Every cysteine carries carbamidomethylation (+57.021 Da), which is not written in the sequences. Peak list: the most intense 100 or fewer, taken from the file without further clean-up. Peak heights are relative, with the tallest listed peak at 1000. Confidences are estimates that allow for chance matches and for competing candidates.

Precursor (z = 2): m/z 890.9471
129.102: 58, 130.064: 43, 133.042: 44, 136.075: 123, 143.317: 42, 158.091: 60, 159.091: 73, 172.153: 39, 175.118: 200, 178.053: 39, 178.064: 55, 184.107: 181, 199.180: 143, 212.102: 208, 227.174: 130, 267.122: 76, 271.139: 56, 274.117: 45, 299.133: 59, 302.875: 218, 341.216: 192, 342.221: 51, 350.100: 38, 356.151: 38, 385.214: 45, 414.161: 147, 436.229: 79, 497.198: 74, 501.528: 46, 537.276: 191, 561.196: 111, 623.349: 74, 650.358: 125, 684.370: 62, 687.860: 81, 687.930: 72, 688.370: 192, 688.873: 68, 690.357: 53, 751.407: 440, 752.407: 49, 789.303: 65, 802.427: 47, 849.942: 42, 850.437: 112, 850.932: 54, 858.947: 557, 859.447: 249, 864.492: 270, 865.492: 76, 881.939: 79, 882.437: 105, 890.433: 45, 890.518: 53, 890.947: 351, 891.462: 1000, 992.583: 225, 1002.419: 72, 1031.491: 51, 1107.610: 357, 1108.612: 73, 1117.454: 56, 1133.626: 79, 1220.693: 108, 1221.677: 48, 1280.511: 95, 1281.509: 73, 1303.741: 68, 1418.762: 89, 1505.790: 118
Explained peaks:
mz,ion
858.95,precursor-CH4SO++
751.41,y6
1107.61,y9
890.95,precursor++
864.49,y7
859.45,precursor-CH4SO++ 13C
992.58,y8
212.10,b2
175.12,y1
537.28,y4
184.11,a2
414.16,b4
650.36,y5
1505.79,y13-CH4SO
561.20,b5
1220.69,y10
882.44,precursor-NH3++
1418.76,y12-CH4SO
881.94,precursor-H2O++
436.23,y3
865.49,y7 13C
497.20,b5-CH4SO
1108.61,y9 13C
789.30,b7
684.37,y11++
158.09,y1-NH3
299.13,b3
271.14,a3
752.41,y6 13C
350.10,SDM[Oxidation] internal
Assignment: [Delta:H(2)C(2)]-NASDM[Oxidation]IDKLTLTFNR
Match confidence: 90%
Mods: an acetaldehyde adduct on the N-terminus and oxidation on M5
Share of listed intensity explained: 55%
Bonds covered: 12 of 14
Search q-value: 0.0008
Organism: Mus musculus
Measured neutral mass: 1779.880 Da
Residues whose order the peaks leave open: N1-A2, F13-N14

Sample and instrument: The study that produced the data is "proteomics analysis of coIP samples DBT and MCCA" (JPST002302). In terms of species, the sample is from Mus musculus. Conditions of this sample: genotype: wild type; treatment: anti-DBT antibody pull-down. Enzyme: trypsin. Peptides were fragmented with HCD and the spectra were recorded on Q Exactive.